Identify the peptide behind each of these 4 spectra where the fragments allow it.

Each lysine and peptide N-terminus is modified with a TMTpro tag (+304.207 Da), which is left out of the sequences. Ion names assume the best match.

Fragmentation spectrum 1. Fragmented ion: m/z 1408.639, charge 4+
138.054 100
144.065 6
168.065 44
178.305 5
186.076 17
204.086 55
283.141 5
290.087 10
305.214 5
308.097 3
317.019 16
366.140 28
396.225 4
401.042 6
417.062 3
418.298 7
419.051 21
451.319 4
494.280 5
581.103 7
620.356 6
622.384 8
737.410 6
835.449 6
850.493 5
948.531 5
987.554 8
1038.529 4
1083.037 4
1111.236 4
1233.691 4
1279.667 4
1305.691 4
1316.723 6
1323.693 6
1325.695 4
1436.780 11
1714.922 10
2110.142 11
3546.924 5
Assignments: no ion series assigned
Candidate peptides: not identified

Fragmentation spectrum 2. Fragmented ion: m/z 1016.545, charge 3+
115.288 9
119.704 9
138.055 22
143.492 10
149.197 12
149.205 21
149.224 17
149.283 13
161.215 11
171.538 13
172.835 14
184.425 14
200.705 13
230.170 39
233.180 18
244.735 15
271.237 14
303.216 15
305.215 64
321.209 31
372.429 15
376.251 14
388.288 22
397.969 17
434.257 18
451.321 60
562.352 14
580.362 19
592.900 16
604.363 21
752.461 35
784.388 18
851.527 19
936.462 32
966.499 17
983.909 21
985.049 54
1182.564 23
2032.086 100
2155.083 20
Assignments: no ion series assigned
Candidate peptides: unknown

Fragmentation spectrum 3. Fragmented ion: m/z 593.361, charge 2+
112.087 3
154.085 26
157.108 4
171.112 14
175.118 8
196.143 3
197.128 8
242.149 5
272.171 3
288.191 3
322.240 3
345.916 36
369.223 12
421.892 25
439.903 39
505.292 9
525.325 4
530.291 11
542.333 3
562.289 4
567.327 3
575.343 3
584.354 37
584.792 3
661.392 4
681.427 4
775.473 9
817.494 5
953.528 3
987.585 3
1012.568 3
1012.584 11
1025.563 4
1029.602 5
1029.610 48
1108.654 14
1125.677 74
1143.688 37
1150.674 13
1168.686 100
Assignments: 175.118 -> y1 +R; 272.171 -> y2 +P; 369.223 -> y3 +P; 525.325 -> y4 +R; 681.427 -> y5 +R; 505.292 -> b2 +AE; 661.392 -> b3 +R; 817.494 -> b4 +R; 157.108 -> y1-H2O; 584.354 -> precursor-H2O++; 112.087 -> Imm-R-NH3
Candidate peptides:
- AERRPPR | 0.80

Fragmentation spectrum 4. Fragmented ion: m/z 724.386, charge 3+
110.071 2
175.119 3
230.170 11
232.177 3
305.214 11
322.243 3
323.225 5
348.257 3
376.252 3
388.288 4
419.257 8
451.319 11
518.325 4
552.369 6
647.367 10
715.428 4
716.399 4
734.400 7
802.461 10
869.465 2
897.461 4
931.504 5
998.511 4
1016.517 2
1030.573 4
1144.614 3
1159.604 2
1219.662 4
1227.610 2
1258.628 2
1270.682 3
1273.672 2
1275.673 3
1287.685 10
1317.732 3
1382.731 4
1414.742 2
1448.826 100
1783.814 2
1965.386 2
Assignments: no ion series assigned
Candidate peptides: none found

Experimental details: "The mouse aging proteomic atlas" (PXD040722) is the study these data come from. Sample from Mus musculus. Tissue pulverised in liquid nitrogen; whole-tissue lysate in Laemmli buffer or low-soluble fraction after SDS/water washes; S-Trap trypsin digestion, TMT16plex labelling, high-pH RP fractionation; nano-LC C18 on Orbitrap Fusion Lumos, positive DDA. Peptides were produced with trypsin as the protease. The instrument used was Orbitrap Fusion Lumos.